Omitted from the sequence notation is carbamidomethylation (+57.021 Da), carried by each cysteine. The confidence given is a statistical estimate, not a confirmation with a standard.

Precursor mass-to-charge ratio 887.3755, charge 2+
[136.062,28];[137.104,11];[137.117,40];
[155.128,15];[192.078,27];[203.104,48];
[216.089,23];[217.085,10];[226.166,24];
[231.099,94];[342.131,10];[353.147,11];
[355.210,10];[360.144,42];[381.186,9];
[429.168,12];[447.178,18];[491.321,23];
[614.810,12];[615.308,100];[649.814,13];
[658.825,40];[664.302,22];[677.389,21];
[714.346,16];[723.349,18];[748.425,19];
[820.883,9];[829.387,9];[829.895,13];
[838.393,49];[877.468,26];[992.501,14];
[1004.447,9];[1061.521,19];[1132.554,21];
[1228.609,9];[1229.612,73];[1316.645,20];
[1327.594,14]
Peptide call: TEESPAS(+79.97)DEAGEK(+8.01)EAK(+8.01)
Match confidence: near certain
Molecular formula: C55[13C]12H109N14[15N]4O35P
Monoisotopic mass: 1772.7324 Da
Intensity explained: 80%
From protein: Non-histone chromosomal protein HMG-14 (HMGN1, P05114)
Position in protein: 83-98
Taxon: Homo sapiens
Observed mass: 1772.736 Da
Annotated peaks: 155.128 y1; 226.166 y2; 355.210 y3; 491.321 y4; 677.389 y6; 748.425 y7; 877.468 y8; 992.501 y9; 1327.594 y12; 664.302 y12^2; 231.099 b2; 360.144 b3; 447.178 b4; 137.117 y1-18; 1061.521 y10-98; 1132.554 y11-98; 1229.612 y12-98; 615.308 y12-98^2; 1316.645 y13-98; 658.825 y13-98^2; 723.349 y14-98^2; 342.131 b3-18; 429.168 b4-18; 203.104 a2; 838.393 p-98^2; 217.085 ES internal

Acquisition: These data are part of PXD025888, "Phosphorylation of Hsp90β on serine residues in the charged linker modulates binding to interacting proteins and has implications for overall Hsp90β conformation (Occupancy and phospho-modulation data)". The sample is from Homo sapiens. Recorded on Orbitrap Fusion.